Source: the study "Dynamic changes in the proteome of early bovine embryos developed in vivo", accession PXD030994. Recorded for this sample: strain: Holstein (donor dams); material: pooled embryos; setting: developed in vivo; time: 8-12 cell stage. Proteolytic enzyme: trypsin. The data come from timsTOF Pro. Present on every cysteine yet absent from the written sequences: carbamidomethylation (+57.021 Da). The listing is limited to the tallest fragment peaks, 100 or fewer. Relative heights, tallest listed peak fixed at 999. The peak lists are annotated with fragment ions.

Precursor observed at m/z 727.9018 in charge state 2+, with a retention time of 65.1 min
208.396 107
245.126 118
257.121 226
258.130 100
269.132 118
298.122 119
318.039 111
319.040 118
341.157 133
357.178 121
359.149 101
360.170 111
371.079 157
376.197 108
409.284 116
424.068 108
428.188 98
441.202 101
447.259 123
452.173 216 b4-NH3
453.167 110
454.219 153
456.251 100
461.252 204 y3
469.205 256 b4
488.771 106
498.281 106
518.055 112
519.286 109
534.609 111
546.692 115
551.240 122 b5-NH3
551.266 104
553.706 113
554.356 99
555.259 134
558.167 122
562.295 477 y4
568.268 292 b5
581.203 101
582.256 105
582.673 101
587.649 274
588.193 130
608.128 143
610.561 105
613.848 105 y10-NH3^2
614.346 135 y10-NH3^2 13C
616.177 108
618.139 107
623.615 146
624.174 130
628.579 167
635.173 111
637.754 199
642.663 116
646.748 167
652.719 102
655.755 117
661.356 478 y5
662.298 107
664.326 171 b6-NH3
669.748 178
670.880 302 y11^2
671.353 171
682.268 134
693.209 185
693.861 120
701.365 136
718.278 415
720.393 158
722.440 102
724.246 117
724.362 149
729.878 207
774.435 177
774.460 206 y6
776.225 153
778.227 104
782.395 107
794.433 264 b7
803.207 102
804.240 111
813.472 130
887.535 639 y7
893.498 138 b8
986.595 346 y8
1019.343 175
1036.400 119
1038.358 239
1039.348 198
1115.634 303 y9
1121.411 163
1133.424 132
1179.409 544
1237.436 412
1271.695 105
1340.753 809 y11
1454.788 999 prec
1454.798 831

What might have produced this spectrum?
NPQEVLIVTWQK, confident

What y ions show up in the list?
y3, y4, y5, y6, y7, y8, y9 and y11.

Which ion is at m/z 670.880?
The signal at m/z 670.880 corresponds to y11^2, namely the last 11 residues (PQEVLIVTWQK), charge 2+.